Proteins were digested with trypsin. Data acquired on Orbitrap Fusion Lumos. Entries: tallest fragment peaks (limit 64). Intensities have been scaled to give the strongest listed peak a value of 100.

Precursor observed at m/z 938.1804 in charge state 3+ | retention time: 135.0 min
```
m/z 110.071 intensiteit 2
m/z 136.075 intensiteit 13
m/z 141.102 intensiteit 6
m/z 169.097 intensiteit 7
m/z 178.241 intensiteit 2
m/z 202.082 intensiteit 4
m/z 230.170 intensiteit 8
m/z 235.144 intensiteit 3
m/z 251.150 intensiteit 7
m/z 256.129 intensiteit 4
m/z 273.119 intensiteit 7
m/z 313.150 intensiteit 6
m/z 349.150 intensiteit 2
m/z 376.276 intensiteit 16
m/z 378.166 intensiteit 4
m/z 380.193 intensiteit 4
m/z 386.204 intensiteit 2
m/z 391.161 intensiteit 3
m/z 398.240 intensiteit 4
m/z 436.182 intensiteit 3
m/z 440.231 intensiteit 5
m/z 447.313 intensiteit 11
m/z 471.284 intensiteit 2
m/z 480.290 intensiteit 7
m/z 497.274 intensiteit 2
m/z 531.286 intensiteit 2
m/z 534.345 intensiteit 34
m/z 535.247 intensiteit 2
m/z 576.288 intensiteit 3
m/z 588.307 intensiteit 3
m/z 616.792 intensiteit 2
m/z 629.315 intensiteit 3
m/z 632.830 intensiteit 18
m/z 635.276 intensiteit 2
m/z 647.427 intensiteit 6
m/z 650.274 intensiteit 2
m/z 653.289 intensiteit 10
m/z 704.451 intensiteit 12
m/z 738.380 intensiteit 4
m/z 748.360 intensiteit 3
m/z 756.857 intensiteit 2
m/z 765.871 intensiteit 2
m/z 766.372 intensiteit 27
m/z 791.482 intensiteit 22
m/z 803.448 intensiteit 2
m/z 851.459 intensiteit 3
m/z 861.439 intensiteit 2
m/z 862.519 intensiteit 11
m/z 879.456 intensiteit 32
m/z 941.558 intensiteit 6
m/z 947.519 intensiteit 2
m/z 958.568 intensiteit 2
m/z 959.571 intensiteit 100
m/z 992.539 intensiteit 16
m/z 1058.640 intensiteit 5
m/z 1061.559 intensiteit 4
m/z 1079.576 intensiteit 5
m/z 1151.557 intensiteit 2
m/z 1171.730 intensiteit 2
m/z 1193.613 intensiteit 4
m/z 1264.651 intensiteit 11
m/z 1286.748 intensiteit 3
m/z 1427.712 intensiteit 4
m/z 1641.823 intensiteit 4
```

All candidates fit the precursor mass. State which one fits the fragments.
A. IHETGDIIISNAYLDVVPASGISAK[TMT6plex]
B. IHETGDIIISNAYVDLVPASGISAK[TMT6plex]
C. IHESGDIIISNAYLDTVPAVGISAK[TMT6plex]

Pick B, IHETGDIIISNAYVDLVPASGISAK[TMT6plex].

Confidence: confident
Assignments: 110.071 immonium H, 136.075 immonium Y, 141.102 int. PA-CO, 169.097 int. PA, 202.082 int. SN, 230.170 tag ion, 251.150 b2, 256.129 int. PAS, 273.119 int. SNA, 313.150 int. PASG, 349.150 int. NAY, 376.276 y1, 378.166 int. YVD, 380.193 b3, 386.204 int. ISNA, 436.182 int. SNAY, 440.231 b8++, 447.313 y2, 471.284 y8-H2O++, 480.290 y8++, 531.286 b10-H2O++, 534.345 y3, 588.307 b11-H2O++, 632.830 b12++, 635.276 b6-H2O, 647.427 y4, 653.289 b6, 704.451 y5, 738.380 a7, 748.360 b7-H2O, 766.372 b7, 791.482 y6, 851.459 a8, 861.439 b8-H2O, 862.519 y7, 879.456 b8, 941.558 y8-H2O, 959.571 y8, 992.539 b9, 1058.640 y9, 1061.559 b10-H2O, 1079.576 b10, 1171.730 y10, 1193.613 b11, 1264.651 b12, 1286.748 y11, 1427.712 b13, 1641.823 b15